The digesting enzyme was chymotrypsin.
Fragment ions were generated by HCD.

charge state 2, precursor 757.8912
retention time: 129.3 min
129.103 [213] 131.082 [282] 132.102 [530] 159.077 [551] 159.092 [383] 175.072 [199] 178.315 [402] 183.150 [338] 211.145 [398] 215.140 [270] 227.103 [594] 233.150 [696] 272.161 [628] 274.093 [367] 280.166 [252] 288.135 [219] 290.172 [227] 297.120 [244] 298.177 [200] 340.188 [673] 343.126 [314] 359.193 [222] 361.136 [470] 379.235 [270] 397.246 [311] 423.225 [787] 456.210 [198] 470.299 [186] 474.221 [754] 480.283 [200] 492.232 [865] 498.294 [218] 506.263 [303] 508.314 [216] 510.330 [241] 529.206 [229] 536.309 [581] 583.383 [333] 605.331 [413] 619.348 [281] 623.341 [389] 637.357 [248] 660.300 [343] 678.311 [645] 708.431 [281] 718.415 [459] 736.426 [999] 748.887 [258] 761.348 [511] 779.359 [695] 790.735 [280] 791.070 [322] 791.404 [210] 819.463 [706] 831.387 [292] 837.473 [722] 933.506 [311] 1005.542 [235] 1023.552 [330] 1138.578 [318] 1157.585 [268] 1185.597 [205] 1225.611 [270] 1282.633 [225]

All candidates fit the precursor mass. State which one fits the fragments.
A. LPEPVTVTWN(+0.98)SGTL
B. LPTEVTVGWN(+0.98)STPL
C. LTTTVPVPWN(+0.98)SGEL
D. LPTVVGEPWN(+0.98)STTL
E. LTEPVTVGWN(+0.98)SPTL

Candidate A: LPEPVTVTWN(+0.98)SGTL. The b and y ions that match come to 16 for A, 3 for B, 2 for C, 5 for D and 5 for E.

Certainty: 0.98
Fragment annotation: 736.426 b7, 492.232 y5, 423.225 int. PEPV, 474.221 y5-H2O, 837.473 b8, 819.463 b8-H2O, 233.150 y2, 779.359 y7, 340.188 b3, 678.311 y6, 272.161 y3-H2O, 227.103 int. PE, 536.309 b5, 159.077 int. GT, 132.102 y1, 761.348 y7-H2O, 361.136 int. N(+0.98)SGT, 718.415 b7-H2O, 211.145 b2, 623.341 int. PEPVTV, 159.092 Imm-W, 660.300 y6-H2O, 183.150 a2, 1023.552 b9, 1138.578 b10, 397.246 int. PVTV, 131.082 int. GT-CO, 708.431 a7, 619.348 b6-H2O, 215.140 y2-H2O, 1225.611 b11, 1157.585 y11-H2O, 748.887 p-H2O++, 280.166 int. PVT-H2O, 637.357 b6, 1005.542 b9-H2O, 290.172 y3, 1282.633 b12, 359.193 y4-H2O, 288.135 int. TW, 498.294 int. PVTVT, 508.314 a5, 298.177 int. PVT